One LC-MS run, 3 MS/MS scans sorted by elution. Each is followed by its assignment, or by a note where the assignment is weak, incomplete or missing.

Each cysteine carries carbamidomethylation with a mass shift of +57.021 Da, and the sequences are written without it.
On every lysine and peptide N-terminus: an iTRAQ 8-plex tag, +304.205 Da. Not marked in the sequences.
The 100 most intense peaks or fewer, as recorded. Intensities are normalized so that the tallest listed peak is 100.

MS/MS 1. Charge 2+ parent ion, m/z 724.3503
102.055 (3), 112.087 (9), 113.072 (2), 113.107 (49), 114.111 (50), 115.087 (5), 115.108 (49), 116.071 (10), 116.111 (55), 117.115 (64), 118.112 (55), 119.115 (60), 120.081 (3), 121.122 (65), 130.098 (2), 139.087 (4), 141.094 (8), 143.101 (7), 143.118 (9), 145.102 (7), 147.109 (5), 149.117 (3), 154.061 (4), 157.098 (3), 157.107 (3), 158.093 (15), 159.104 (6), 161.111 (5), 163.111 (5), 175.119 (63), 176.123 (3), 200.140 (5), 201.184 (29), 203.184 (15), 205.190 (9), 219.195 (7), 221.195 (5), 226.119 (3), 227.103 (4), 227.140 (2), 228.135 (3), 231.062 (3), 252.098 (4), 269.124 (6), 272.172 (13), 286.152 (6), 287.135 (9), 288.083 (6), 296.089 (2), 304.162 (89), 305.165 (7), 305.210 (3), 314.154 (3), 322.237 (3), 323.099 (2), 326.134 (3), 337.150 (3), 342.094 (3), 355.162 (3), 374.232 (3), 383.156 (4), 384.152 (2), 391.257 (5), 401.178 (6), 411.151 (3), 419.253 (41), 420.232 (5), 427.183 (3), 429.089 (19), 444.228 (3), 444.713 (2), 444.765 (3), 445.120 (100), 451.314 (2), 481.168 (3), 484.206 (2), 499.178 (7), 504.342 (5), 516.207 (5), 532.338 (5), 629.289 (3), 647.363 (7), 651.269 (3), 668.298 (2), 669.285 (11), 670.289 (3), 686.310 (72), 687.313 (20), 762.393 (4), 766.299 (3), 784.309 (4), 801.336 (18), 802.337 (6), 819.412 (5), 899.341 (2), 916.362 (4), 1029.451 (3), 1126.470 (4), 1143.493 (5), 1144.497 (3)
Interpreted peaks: [(175.12, "y1+ +R"), (304.16, "y2+ +E"), (401.18, "y3+ +D[Dehydrated]"), (516.21, "y4+ +D"), (629.29, "y5+ +I"), (686.31, "y6+ +G"), (801.34, "y7+ +D"), (916.36, "y8+ +D"), (1029.45, "y9+ +L"), (419.25, "b1+ +N"), (532.34, "b2+ +L"), (647.36, "b3+ +D"), (762.39, "b4+ +D"), (819.41, "b5+ +G"), (157.11, "y1-H2O+"), (158.09, "y1-NH3+"), (286.15, "y2-H2O+"), (287.14, "y2-NH3+"), (384.15, "y3-NH3+"), (499.18, "y4-NH3+"), (668.30, "y6-H2O+"), (669.29, "y6-NH3+"), (784.31, "y7-NH3+"), (899.34, "y8-NH3+"), (391.26, "a1+"), (504.34, "a2+"), (231.06, "internal DD"), (288.08, "internal DDG"), (326.13, "internal IDD[Dehydrated]"), (342.09, "internal DD[Dehydrated]E"), (383.16, "internal GIDD[Dehydrated]"), (102.06, "Imm-E"), (112.09, "Imm-R-NH3"), (305.21, "tag ion"), (113.11, "reporter"), (114.11, "reporter"), (115.11, "reporter"), (116.11, "reporter"), (117.12, "reporter"), (118.11, "reporter"), (119.12, "reporter"), (121.12, "reporter"), (176.12, "y1+ iso1"), (305.17, "y2+ iso1"), (670.29, "y6-NH3+ iso1"), (687.31, "y6+ iso1"), (802.34, "y7+ iso1")]
Potential peptides:
- NLDDGIDD[Dehydrated]ER [90%]
Mods: dehydration on D8
Mass error: -2.3 ppm

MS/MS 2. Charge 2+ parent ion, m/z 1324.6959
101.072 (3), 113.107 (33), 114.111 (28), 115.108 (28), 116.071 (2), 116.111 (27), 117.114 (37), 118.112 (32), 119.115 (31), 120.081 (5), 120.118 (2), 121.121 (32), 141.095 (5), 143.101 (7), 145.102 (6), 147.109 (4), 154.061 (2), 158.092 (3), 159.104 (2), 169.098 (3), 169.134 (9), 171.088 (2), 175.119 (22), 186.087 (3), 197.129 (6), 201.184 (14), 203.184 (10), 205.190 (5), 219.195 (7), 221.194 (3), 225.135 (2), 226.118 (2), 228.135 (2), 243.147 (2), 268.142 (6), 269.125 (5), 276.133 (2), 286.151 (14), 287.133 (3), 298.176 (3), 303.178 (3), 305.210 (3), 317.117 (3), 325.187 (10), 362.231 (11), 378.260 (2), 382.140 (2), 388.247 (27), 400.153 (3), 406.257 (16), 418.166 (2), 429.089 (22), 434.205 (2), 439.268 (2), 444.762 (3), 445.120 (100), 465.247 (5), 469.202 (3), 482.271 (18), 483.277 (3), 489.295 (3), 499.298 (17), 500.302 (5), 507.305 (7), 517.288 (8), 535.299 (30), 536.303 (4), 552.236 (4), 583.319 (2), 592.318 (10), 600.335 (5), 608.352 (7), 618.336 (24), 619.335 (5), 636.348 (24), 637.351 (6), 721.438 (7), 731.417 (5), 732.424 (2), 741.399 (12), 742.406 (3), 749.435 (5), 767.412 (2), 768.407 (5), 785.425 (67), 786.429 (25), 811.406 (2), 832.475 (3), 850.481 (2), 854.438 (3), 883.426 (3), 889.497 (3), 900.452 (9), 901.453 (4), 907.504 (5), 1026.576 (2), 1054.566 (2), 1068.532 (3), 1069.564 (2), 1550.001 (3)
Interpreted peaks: [(175.12, "y1+ +R"), (303.18, "y2+ +Q"), (499.30, "y4+ +PV"), (600.34, "y5+ +T"), (785.43, "y7+ +GQ"), (900.45, "y8+ +N[Deamidated]"), (1068.53, "y10+ +PA"), (406.26, "b1+ +T"), (535.30, "b2+ +E"), (636.35, "b3+ +T"), (749.44, "b4+ +I"), (850.48, "b5+ +T"), (907.50, "b6+ +G"), (1054.57, "b7+ +F"), (158.09, "y1-NH3+"), (286.15, "y2-NH3+"), (482.27, "y4-NH3+"), (583.32, "y5-NH3+"), (767.41, "y7-H2O+"), (768.41, "y7-NH3+"), (883.43, "y8-NH3+"), (517.29, "b2-H2O+"), (618.34, "b3-H2O+"), (731.42, "b4-H2O+"), (832.48, "b5-H2O+"), (889.50, "b6-H2O+"), (378.26, "a1+"), (507.31, "a2+"), (608.35, "a3+"), (721.44, "a4+"), (1026.58, "a7+"), (169.10, "internal PA"), (169.13, "internal PV-CO"), (186.09, "internal GQ"), (197.13, "internal PV"), (228.14, "internal QV"), (269.13, "internal GQT-H2O"), (276.13, "internal FQ"), (287.13, "internal GQT"), (298.18, "internal TPV"), (325.19, "internal PVQ"), (434.21, "internal TGFQ"), (469.20, "internal PAN[Deamidated]GQ"), (101.07, "Imm-Q"), (305.21, "tag ion"), (113.11, "reporter"), (114.11, "reporter"), (115.11, "reporter"), (116.11, "reporter"), (117.11, "reporter"), (118.11, "reporter"), (119.12, "reporter"), (120.12, "reporter"), (121.12, "reporter"), (483.28, "y4-NH3+ iso1"), (500.30, "y4+ iso1"), (536.30, "b2+ iso1"), (619.34, "b3-H2O+ iso1"), (637.35, "b3+ iso1"), (732.42, "b4-H2O+ iso1"), (786.43, "y7+ iso1"), (901.45, "y8+ iso1")]
Potential peptides:
- TETITGFQVDAIPAN[Deamidated]GQTPVQR [90%]
Mods: deamidation on N15
Mass error: +0.5 ppm

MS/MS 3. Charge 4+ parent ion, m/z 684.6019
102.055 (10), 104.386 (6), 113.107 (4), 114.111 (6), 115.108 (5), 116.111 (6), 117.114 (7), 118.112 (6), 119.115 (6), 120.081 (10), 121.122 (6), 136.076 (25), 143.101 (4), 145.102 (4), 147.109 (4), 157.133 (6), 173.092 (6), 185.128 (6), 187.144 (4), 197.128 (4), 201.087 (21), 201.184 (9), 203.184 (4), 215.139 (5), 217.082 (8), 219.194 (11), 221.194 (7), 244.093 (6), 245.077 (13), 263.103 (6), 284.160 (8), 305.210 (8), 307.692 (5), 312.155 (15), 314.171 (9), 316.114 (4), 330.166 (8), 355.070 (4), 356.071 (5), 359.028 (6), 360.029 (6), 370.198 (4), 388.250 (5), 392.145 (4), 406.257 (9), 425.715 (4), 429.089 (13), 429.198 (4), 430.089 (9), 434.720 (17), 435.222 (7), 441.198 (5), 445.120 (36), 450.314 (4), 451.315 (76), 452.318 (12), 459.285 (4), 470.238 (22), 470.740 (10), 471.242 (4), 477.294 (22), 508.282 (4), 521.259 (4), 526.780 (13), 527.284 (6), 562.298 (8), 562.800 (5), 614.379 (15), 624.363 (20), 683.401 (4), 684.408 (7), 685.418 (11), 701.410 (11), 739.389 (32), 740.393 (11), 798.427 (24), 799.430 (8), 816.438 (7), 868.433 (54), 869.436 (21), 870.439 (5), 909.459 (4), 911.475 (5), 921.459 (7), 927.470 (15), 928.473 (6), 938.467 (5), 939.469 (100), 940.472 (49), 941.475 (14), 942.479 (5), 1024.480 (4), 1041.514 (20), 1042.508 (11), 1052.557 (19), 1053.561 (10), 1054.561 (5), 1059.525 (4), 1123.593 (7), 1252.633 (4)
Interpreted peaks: no assignments
Potential peptides: unknown

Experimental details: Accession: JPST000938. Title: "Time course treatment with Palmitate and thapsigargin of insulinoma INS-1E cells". Biological source: Rattus rattus. The sample: material: INS-1E insulinoma cells; strain: INS-1E. The digest was prepared with trypsin. The mass spectrometer used was LTQ Orbitrap Velos, with HCD as the fragmentation method.